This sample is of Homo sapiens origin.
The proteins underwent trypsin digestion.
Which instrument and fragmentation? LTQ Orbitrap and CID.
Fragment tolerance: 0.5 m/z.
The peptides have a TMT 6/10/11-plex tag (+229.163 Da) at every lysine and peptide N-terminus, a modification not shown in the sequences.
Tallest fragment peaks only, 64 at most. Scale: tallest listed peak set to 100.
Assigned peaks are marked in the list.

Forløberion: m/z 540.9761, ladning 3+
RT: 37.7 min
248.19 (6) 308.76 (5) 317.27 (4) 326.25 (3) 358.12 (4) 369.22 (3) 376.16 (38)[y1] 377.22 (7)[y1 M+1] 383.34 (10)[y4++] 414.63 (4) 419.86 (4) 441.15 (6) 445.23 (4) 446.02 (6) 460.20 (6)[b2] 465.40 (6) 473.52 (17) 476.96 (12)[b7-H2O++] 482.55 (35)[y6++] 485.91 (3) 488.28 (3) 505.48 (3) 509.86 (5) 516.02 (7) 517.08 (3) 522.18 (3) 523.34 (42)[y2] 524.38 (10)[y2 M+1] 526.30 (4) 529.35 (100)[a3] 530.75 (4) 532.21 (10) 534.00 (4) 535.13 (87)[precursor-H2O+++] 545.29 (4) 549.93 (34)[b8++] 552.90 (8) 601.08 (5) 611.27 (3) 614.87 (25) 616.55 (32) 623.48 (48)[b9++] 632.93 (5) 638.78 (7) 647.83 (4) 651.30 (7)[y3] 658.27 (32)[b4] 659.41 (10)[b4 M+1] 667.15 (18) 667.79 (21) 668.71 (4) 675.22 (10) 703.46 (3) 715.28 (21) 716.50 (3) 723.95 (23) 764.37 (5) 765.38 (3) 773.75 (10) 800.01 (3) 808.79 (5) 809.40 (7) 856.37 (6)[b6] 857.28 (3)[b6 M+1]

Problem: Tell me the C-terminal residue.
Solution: K = lysine.

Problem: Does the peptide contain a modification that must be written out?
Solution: No, none to report.

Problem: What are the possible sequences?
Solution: VMPTPTNQFK (prob. 0.99)